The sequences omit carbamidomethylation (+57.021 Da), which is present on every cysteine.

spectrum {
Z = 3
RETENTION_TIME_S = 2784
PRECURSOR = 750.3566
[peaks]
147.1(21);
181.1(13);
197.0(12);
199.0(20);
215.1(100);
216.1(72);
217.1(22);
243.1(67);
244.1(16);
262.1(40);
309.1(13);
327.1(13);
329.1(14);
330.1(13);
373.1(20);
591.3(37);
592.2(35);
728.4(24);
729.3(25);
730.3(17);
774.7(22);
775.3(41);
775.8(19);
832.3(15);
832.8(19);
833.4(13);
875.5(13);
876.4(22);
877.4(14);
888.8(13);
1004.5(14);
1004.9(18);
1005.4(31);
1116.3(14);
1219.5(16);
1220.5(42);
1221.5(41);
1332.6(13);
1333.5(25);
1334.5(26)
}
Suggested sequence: IESQENSKLSQ(deam)EFHSLEDK
How sure: possible, 55%
Runners-up: IESQEN(deam)SKLSQEFHSLEDK - unlikely, 30%
Too few site-determining ions to place the modification firmly.
Observed mass: 2248.048 Da
Labelled peaks (best match):
147.1 y1
215.1 a2
243.1 b2
262.1 y2
591.3 y5
728.4 y6
775.3 y13++
832.3 y14++
875.5 y7
1004.5 y8
1220.5 y10
1333.5 y11
1334.5 y11 M+1

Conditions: Protein digestion was performed with trypsin. MS/MS fragmentation: HCD. Fragment m/z values are accurate only to about 0.5.